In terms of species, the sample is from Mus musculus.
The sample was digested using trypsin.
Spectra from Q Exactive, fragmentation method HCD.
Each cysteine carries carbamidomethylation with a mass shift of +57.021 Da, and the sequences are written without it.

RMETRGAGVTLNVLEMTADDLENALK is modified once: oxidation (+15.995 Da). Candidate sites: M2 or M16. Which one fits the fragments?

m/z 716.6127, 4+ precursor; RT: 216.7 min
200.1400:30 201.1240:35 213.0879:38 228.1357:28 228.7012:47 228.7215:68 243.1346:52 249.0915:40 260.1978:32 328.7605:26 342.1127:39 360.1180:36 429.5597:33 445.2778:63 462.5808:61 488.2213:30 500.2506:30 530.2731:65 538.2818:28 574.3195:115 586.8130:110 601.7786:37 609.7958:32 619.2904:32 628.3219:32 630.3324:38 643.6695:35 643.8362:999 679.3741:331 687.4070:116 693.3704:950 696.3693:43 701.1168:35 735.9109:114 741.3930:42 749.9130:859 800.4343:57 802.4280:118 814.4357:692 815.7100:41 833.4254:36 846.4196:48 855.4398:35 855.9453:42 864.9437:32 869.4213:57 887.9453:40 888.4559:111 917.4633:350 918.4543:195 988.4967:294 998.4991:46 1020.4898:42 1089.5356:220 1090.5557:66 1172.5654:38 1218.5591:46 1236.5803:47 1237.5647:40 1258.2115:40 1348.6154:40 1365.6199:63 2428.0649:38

The position is M16, as in RMETRGAGVTLNVLEM(+15.99)TADDLENALK. What is seen for b12^2 at 643.8362, b13^2 at 693.3704 and b14^2 at 749.9130 fits M16 and does not fit M2.

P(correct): 0.99
Fragment annotation: 260.1978 [y2], 445.2778 [y4], 574.3195 [y5], 687.4070 [y6], 802.4280 [y7], 917.4633 [y8], 988.4967 [y9], 1089.5356 [y10], 1236.5803 [y11], 1365.6199 [y12], 846.4196 [y15^2], 530.2731 [b10^2], 586.8130 [b11^2], 643.8362 [b12^2], 429.5597 [b12^3], 693.3704 [b13^2], 462.5808 [b13^3], 749.9130 [b14^2], 814.4357 [b15^2], 887.9453 [b16^2], 1218.5591 [y11-H2O], 609.7958 [y11-H2O^2], 741.3930 [b14-NH3^2], 200.1400 [int LN-CO], 201.1240 [int VT], 228.1357 [int LN], 243.1346 [int LE], 249.0915 [int M(+15.99)T]